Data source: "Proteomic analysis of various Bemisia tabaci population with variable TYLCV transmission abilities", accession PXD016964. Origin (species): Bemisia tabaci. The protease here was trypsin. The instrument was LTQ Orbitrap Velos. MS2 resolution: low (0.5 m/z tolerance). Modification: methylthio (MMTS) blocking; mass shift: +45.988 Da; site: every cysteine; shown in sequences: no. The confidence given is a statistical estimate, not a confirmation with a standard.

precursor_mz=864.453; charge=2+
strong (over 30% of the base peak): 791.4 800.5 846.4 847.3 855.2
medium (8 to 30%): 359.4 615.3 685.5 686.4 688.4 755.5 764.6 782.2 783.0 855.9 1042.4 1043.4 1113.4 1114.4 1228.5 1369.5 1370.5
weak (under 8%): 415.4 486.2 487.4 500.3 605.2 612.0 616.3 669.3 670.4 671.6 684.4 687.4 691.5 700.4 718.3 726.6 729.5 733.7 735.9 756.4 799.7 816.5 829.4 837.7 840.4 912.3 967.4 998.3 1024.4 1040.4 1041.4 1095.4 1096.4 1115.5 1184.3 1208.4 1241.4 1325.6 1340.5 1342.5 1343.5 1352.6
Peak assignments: y7 = 688.4; y8 = 816.5; y10 = 1042.4; y11 = 1113.4; y12 = 1228.5; y13 = 1342.5; y14 2+ = 735.9; y15 2+ = 764.6; b5 = 500.3; b6 = 615.3; b9 = 912.3; b10 = 1040.4; b12 = 1184.3; b13 = 1241.4; b14 = 1369.5; b14 2+ = 685.5; b16 2+ = 791.4; y10-H2O = 1024.4; y11-H2O = 1095.4; y11-NH3 = 1096.4; y13-NH3 = 1325.6; b7-NH3 = 669.3; b14-NH3 = 1352.6; precursor-H2O 2+ = 855.2; b6 iso1 = 616.3; b10 iso1 = 1041.4; y10 iso1 = 1043.4; y11 iso1 = 1114.4; y13 iso1 = 1343.5; b14 iso1 = 1370.5
Peptide candidates: {"SIGKNDAPEKGSGKPDK": "99%"}
Modified residues: none
Theoretical neutral mass: 1726.8850 Da
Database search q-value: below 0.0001
Source protein: Ribosomal protein L11 (BEMITA_LOCUS1930, A0A9P0A229)
Location: 2-18
Protein's organism: Bemisia tabaci
Stretches of unproven order: S1-I2, P8-E9, G11-S12, P15-D16